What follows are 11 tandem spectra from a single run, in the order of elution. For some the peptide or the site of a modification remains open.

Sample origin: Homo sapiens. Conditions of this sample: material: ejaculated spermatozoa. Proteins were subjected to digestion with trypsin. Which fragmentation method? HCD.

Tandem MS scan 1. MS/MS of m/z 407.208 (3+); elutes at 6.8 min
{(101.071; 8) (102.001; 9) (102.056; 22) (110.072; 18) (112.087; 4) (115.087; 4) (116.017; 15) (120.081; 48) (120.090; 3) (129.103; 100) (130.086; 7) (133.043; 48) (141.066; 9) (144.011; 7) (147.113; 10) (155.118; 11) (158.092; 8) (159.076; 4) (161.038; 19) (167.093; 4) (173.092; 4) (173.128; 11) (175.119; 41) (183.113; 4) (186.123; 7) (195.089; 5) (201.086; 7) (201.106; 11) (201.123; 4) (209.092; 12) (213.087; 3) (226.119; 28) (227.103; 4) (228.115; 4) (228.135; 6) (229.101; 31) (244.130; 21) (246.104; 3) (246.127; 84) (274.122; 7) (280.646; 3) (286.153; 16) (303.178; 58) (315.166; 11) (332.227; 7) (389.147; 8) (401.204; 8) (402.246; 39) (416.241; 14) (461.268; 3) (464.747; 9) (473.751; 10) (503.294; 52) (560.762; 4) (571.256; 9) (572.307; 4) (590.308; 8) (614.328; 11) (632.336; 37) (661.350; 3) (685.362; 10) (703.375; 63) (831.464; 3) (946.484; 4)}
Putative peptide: C[Carbamidomethyl]IDKAETVQR [very high, 99%]
PTMs: carbamidomethylation on C1 | Intensity explained: 61% | Residues whose order the peaks leave open: C1-I2
Matched peaks:
246.127 a2
703.375 y6
303.178 y2
503.294 y4
133.043 a1
175.119 y1
402.246 y3
632.336 y5
102.056 E immonium
244.130 int DK
286.153 y2-NH3
416.241 y7²⁺
315.166 int DKA
173.128 int TV-CO
614.328 y5-H2O
473.751 y8²⁺
685.362 y6-H2O
464.747 y8-H2O²⁺
571.256 b5-NH3
401.204 parent-H2O³⁺
101.071 Q immonium
389.147 b3
158.092 y1-NH3
201.086 int AE
274.122 b2
228.135 int VQ
183.113 int TV-H2O
173.092 int AE-CO
201.123 int TV
112.087 R-NH3 immonium
831.464 y7

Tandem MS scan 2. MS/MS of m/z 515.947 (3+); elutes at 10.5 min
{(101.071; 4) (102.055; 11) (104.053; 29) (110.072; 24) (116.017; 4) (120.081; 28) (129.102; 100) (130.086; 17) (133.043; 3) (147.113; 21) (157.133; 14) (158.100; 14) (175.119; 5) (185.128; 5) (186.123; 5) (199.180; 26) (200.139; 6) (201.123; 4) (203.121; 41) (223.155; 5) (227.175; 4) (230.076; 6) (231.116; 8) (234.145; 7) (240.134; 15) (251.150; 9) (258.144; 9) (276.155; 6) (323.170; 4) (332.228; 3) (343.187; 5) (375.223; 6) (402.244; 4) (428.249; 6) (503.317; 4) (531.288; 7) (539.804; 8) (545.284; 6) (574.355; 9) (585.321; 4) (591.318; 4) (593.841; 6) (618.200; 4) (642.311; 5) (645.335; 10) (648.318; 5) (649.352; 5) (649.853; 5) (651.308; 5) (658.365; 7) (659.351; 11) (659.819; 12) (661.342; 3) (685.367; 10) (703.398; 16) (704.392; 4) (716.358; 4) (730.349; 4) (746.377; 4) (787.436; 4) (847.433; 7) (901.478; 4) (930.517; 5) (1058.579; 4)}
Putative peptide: MVEKQNIEAKVEK [very high, 99%]
PTMs: none | Intensity explained: 50% | Residues whose order the peaks leave open: M1-V2
Matched peaks:
129.102 y1-H2O
203.121 a2
104.053 M immonium
147.113 y1
130.086 y1-NH3
703.398 y6
102.055 E immonium
258.144 y2-H2O
574.355 y5
231.116 b2
658.365 y11²⁺
276.155 y2
375.223 y3
593.841 y10²⁺
428.249 int EAKV
649.853 y11-NH3²⁺
649.352 y11-H2O²⁺
930.517 y8
730.349 b6
1058.579 y9
101.071 Q immonium
503.317 y4

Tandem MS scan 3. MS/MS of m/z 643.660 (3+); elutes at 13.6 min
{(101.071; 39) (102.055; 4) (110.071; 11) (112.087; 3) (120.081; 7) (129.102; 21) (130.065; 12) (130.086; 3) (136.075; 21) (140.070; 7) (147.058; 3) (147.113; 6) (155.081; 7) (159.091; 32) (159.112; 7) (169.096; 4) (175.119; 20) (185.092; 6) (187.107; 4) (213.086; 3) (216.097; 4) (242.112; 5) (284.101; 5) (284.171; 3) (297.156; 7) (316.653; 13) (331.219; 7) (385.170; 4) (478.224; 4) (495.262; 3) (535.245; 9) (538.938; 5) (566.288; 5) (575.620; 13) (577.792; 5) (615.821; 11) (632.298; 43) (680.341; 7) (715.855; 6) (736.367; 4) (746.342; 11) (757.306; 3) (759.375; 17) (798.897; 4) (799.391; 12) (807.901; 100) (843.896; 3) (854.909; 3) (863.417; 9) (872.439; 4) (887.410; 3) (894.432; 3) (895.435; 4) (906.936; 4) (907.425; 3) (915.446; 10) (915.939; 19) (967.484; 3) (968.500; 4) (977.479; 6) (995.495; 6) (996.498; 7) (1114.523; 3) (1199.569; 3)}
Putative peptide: VSQPSAEVWNENKERR [very high, 99%]
PTMs: none | Intensity explained: 53% | Residues whose order the peaks leave open: W9-E14
Matched peaks:
807.901 y13²⁺
101.071 Q immonium
159.091 W immonium
175.119 y1
759.375 y12²⁺
799.391 y13-NH3²⁺
615.821 y9²⁺
915.446 y15²⁺
863.417 y14-NH3²⁺
297.156 b3-H2O
331.219 y2
159.112 a2
680.341 y10²⁺
185.092 int PS
715.855 y11²⁺
566.288 y8²⁺
538.938 y13³⁺
798.897 y13-H2O²⁺
216.097 int SQ
385.170 int PSAE
906.936 y15-NH3²⁺
102.055 E immonium
187.107 b2
169.096 b2-H2O
112.087 R-NH3 immonium

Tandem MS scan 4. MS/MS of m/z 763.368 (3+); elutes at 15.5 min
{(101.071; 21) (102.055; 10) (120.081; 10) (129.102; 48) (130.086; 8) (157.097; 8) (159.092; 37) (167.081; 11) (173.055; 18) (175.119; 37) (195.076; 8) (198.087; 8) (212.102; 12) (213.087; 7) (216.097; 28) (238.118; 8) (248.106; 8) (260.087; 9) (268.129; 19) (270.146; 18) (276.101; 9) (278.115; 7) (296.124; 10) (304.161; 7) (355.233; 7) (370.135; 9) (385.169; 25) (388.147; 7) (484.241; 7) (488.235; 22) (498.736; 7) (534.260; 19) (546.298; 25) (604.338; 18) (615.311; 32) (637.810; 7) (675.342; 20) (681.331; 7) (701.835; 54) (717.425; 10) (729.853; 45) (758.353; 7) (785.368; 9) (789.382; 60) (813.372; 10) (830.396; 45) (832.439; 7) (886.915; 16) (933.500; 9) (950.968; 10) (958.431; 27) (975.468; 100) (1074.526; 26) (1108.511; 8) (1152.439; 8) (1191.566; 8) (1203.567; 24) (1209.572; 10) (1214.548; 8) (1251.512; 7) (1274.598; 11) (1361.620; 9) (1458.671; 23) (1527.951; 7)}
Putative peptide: DGSQKVSQPSAEVWNENKER [very high, 99%]
PTMs: none | Intensity explained: 69% | Residues whose order the peaks leave open: D1-G2, S7-Q8, N17-K18
Matched peaks:
975.468 y7
789.382 y6
830.396 b8
729.853 y12²⁺
159.092 W immonium
175.119 y1
615.311 b6
216.097 int SQ
958.431 y7-NH3
1074.526 y8
546.298 y4
385.169 int PSAE
1203.567 y9
1458.671 y12
488.235 y7²⁺
101.071 Q immonium
675.342 y5
534.260 b11-H2O²⁺
173.055 b2
886.915 y15²⁺
1274.598 y10
950.968 y16²⁺
102.055 E immonium
813.372 b8-NH3
785.368 y13-NH3²⁺
1361.620 y11
370.135 b4-H2O
260.087 b3
198.087 int SQ-H2O
1214.548 b12
484.241 int PSAEV
637.810 y10²⁺
304.161 y2
388.147 b4
498.736 b10-H2O²⁺
681.331 y11²⁺

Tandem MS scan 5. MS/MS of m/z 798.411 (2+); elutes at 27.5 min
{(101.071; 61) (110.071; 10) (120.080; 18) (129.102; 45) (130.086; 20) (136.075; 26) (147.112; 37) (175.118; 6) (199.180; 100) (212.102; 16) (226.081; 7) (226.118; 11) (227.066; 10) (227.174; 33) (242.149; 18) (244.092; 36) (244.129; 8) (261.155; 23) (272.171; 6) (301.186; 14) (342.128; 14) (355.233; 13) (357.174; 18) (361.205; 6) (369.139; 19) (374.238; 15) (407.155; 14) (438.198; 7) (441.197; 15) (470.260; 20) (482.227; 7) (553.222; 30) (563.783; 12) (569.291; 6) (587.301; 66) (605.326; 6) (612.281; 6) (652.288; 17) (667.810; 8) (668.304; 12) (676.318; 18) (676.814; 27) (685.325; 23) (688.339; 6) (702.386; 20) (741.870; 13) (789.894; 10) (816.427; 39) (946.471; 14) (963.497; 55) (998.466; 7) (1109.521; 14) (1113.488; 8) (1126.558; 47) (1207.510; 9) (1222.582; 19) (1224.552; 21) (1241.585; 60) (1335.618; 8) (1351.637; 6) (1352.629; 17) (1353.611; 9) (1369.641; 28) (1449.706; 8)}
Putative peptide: LLQDYFNGRDLNK [very high, 99%]
PTMs: none | Intensity explained: 71% | Residues whose order the peaks leave open: G8-D10
Matched peaks:
199.180 a2
101.071 Q immonium
1241.585 y10
963.497 y8
1126.558 y9
129.102 y1-H2O
816.427 y7
147.112 y1
244.092 int QD
227.174 b2
1369.641 y11
676.814 y11-NH3²⁺
136.075 Y immonium
261.155 y2
685.325 y11²⁺
1224.552 y10-NH3
702.386 y6
470.260 b4
130.086 y1-NH3
1222.582 b10
676.318 y11-H2O²⁺
242.149 int LQ
120.080 F immonium
357.174 int LQD
374.238 y3
946.471 y8-NH3
407.155 int QDY
741.870 y12²⁺
355.233 b3
563.783 y9²⁺
789.894 parent-NH3²⁺
1449.706 b12
244.129 y2-NH3
1351.637 y11-H2O

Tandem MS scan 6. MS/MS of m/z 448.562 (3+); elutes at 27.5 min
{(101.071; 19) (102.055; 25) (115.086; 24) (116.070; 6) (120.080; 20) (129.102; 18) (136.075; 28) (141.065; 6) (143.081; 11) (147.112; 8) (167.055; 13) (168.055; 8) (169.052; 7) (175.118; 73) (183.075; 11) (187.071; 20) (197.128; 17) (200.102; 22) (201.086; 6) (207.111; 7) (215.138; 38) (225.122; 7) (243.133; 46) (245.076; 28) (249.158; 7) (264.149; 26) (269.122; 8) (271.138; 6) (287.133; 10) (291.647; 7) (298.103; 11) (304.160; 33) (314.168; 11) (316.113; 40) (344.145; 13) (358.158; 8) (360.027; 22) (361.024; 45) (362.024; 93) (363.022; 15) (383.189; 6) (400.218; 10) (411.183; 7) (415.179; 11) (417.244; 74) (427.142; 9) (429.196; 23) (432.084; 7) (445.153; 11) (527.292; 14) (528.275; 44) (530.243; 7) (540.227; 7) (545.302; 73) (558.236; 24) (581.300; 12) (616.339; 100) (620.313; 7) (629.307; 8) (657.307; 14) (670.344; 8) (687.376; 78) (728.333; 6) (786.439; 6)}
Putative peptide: LEADEVAAQLER [high, 90%]
PTMs: none | Intensity explained: 72% | Residues whose order the peaks leave open: L1-E2
Matched peaks:
616.339 y5
687.376 y6
417.244 y3
545.302 y4
175.118 y1
243.133 b2
528.275 y4-NH3
316.113 int EAD
215.138 a2
304.160 y2
245.076 int DE
264.149 y4-H2O²⁺
102.055 E immonium
558.236 b5
115.086 int AA-CO
429.196 b4
200.102 int AQ
187.071 int AD
101.071 Q immonium
657.307 b6
527.292 y4-H2O
344.145 int DEV
314.168 b3
143.081 int AA
298.103 int EAD-H2O
183.075 int EA-H2O
415.179 int ADEV
445.153 int EADE
287.133 y2-NH3
400.218 y3-NH3
670.344 y6-NH3
629.307 a6
411.183 b4-H2O
540.227 b5-H2O
530.243 a5
225.122 b2-H2O
271.138 int AAQ
201.086 int EA
786.439 y7

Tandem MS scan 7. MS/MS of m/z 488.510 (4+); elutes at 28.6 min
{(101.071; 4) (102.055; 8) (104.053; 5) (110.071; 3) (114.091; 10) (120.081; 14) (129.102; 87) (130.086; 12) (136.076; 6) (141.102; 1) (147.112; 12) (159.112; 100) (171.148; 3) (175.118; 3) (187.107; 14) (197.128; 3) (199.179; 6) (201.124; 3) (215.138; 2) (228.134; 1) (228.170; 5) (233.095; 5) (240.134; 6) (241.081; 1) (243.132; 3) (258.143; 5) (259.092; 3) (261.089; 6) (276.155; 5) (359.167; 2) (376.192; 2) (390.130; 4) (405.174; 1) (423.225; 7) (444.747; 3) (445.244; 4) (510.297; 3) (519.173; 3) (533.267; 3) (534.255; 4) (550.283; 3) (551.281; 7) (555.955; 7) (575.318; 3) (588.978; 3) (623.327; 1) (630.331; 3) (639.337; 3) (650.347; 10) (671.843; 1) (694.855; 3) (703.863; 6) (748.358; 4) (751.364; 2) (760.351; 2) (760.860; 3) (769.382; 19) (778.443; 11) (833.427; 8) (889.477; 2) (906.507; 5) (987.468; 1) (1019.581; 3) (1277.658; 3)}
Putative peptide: SVVKMEEELQKVQFEK [very high, 99%]
PTMs: none | Intensity explained: 87% | Residues whose order the peaks leave open: S1-V2
Matched peaks:
159.112 a2
129.102 y1-H2O
769.382 y12²⁺
187.107 b2
120.081 F immonium
147.112 y1
130.086 y1-NH3
778.443 y6
650.347 y5
102.055 E immonium
833.427 y13²⁺
555.955 y13³⁺
423.225 y3
551.281 y4
261.089 int ME
703.863 y11²⁺
228.170 int VK
104.053 M immonium
258.143 y2-H2O
906.507 y7
233.095 int ME-CO
276.155 y2
101.071 Q immonium
390.130 int MEE
534.255 y4-NH3
445.244 y7-NH3²⁺
510.297 y8²⁺
760.860 y12-NH3²⁺
639.337 y10²⁺
588.978 y14³⁺
444.747 y7-H2O²⁺
1019.581 y8
533.267 y4-H2O
243.132 int EL
259.092 int EE
519.173 int MEEE
630.331 y10-H2O²⁺
694.855 y11-H2O²⁺
1277.658 y10
215.138 int EL-CO
889.477 y7-NH3
405.174 int QFE
241.081 int EE-H2O
228.134 int VQ

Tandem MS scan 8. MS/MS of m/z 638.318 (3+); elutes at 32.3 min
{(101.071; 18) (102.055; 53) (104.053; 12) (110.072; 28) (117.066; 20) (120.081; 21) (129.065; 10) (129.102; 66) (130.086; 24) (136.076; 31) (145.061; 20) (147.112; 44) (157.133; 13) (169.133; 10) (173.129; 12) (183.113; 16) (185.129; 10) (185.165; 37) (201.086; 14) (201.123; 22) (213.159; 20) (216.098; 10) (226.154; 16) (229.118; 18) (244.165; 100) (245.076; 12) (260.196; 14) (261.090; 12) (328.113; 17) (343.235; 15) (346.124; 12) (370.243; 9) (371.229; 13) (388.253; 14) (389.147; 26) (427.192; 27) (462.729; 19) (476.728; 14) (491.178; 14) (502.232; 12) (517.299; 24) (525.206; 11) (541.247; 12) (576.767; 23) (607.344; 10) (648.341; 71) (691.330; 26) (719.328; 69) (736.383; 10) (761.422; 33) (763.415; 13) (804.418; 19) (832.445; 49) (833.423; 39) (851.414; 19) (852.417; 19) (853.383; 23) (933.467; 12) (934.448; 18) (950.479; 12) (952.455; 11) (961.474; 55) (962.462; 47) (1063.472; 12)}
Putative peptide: SGN[Deamidated]QHKAEVEAIMEQLK [low, 60%]; or SGNQ[Deamidated]HKAEVEAIMEQLK [low, 40%]
Matched peaks under the best match:
648.341 y5
129.102 y1-H2O
102.055 E immonium
832.445 y7
147.112 y1
761.422 y6
110.072 H immonium
427.192 b8²⁺
389.147 int MEQ
130.086 y1-NH3
517.299 y4
576.767 b11²⁺
853.383 b8
117.066 a2
145.061 b2
934.448 b9-H2O
101.071 Q immonium
388.253 y3
260.196 y2
476.728 b9²⁺
371.229 y3-NH3
763.415 y13²⁺
104.053 M immonium
541.247 b10²⁺
1063.472 b10-H2O
502.232 int IMEQ
525.206 b5
952.455 b9
370.243 y3-H2O

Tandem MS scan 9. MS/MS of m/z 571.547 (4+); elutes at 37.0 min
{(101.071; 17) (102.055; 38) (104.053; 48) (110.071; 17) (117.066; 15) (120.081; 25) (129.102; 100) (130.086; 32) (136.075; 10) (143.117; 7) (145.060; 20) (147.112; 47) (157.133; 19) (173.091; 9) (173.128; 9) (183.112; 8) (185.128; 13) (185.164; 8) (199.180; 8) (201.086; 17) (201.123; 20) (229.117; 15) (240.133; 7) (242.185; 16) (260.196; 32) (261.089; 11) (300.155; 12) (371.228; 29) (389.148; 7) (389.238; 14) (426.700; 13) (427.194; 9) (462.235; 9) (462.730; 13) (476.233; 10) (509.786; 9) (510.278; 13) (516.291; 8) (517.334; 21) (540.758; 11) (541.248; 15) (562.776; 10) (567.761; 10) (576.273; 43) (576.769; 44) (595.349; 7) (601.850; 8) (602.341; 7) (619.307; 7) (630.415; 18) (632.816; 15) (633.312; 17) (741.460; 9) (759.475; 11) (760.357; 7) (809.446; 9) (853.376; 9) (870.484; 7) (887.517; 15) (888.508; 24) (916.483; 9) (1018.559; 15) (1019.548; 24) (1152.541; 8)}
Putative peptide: SGN[Deamidated]QHKAEVEAIMEQLKELK [low, 50%]; or SGNQ[Deamidated]HKAEVEAIMEQLKELK [very low, 30%]; or SGNQHKAEVEAIMEQ[Deamidated]LKELK [very low, 15%]
Matched peaks under the best match:
129.102 y1-H2O
104.053 M immonium
147.112 y1
576.769 b11²⁺
102.055 E immonium
260.196 y2
130.086 y1-NH3
371.228 y3-H2O
517.334 y4
201.123 int EV-CO
145.060 b2
157.133 int AI-CO
630.415 y5
101.071 Q immonium
633.312 b12²⁺
110.071 H immonium
201.086 int AE
242.185 y2-H2O
541.248 b10²⁺
1018.559 y8
229.117 int EV
117.066 a2
887.517 y7
389.238 y3
185.128 int AI
300.155 int AEV
261.089 int ME
567.761 b11-H2O²⁺
427.194 b8²⁺
853.376 b8
173.091 int AE-CO
509.786 y8²⁺
741.460 y6-NH3
1152.541 b11
601.850 y10²⁺
389.148 int MEQ
870.484 y7-NH3

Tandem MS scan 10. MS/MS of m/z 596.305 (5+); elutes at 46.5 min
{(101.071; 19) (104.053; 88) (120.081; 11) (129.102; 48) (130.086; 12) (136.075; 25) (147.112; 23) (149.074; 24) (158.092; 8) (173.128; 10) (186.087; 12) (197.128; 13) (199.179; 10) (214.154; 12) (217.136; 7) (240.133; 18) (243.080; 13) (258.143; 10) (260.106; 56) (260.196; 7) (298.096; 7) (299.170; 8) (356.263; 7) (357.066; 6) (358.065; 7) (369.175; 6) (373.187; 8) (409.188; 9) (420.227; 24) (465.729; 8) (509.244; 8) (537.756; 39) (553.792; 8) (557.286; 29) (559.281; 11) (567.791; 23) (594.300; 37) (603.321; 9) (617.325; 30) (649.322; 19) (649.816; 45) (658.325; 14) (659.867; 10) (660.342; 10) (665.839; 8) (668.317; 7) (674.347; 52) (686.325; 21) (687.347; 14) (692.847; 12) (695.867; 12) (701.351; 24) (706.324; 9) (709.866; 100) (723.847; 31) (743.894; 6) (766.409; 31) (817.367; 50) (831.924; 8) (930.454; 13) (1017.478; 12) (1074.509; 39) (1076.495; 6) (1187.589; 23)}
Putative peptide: KKVEKDENYVNAIMQLGSIMEHC[Carbamidomethyl]IK [very high, 99%]
PTMs: carbamidomethylation on C23 | Intensity explained: 83% | Residues whose order the peaks leave open: E4-Y9
Matched peaks:
709.866 b12²⁺
104.053 M immonium
260.106 int MQ
674.347 b11²⁺
817.367 y6
129.102 b2²⁺
649.816 y11-NH3²⁺
1074.509 y9
537.756 y9²⁺
594.300 y10²⁺
766.409 b13²⁺
723.847 y12²⁺
617.325 b10²⁺
557.286 y4
136.075 Y immonium
420.227 y3
701.351 b12-NH3²⁺
1187.589 y10
147.112 y1
567.791 b9²⁺
686.325 y5
649.322 y11-H2O²⁺
101.071 Q immonium
240.133 int EK-H2O
658.325 y11²⁺
930.454 y7
130.086 y1-NH3
186.087 int NA
1017.478 y8
559.281 b9-NH3²⁺
258.143 int EK
409.188 y6²⁺
665.839 b11-NH3²⁺
831.924 b14²⁺
158.092 int NA-CO
373.187 int IMQ
509.244 y8²⁺
465.729 y7²⁺
299.170 int NAI
668.317 y5-H2O
260.196 y2
298.096 int HC[Carbamidomethyl]
356.263 b3

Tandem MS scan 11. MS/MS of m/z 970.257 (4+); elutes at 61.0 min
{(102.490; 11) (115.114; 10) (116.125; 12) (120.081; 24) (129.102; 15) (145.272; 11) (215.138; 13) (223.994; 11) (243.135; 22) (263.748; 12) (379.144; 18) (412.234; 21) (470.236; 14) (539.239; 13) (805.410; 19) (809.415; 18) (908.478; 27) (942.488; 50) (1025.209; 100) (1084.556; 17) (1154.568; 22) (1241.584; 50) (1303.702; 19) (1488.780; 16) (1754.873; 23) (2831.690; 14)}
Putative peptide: EIIC[Carbamidomethyl]AFAPPGAFPLEVPWKPVFAVSPDHPC[Carbamidomethyl]FLLR [low, 60%]
Matched peaks:
1025.209 b28³⁺
942.488 y7
1241.584 y10
120.081 F immonium
1754.873 y15
243.135 b2
1154.568 y9
412.234 int PWK
379.144 int C[Carbamidomethyl]AF
1488.780 y26²⁺
470.236 int PPGAF
215.138 a2